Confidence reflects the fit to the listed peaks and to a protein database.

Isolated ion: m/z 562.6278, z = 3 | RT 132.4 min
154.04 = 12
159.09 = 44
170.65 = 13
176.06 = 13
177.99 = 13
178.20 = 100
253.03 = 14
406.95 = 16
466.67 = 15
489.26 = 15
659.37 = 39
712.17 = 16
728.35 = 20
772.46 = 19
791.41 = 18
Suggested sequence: QEVEELWIGLNDLK
Certainty: 90%
PTMs: none
Chemical formula: C76H120N18O25
Precursor mass error: -3.3 ppm
Protein match: C-type mannose receptor 2 (MRC2, Q9UBG0)
Taxon: Homo sapiens
Interpreted peaks: 489.26 y4+, 659.37 y6+, 772.46 y7+, 728.35 b6+, 159.09 imm W

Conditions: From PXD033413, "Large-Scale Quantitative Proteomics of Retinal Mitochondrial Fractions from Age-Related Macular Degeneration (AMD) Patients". The sample comes from Homo sapiens. Recorded for this sample: material: retinal pigment epithelium, organelle-enriched fraction; clinical group: no AMD (Minnesota Grading System stage 1). Peptides were generated by digestion with trypsin. MS used: Orbitrap Fusion Lumos.